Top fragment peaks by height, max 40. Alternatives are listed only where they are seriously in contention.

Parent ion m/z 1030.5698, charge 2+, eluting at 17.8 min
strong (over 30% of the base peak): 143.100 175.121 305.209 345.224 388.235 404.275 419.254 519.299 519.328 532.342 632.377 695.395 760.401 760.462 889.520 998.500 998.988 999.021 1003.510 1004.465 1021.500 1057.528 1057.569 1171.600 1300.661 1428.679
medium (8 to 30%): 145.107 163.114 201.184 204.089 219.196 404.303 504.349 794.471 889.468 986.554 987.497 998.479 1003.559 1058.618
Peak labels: 175.121 is y1 | 388.235 is y3 | 760.401 is y7 | 1057.569 is y10 | 1171.600 is y11 | 1300.661 is y12 | 404.275 is b1 | 760.462 is b4 | 1003.559 is b6
Assignment: [iTRAQ8plex]-VDIQENPTVATAENVR
Certainty: very strong
PTMs: an iTRAQ 8-plex tag on the N-terminus | Monoisotopic mass: 2059.0853 Da | Backbone bonds with an ion: 7 of 15 | Measured neutral mass: 2059.125 Da | Stretches of unproven order: D2-Q4, P7-V9, A10-E13, N14-V15

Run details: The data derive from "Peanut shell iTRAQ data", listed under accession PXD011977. Organism: Arachis hypogaea. The sample: run type: fraction series; material: shell; extract: high-pH reversed-phase peptide fraction; itraq channels: mixed treatment conditions. The sample was digested using trypsin. The data come from TripleTOF 5600.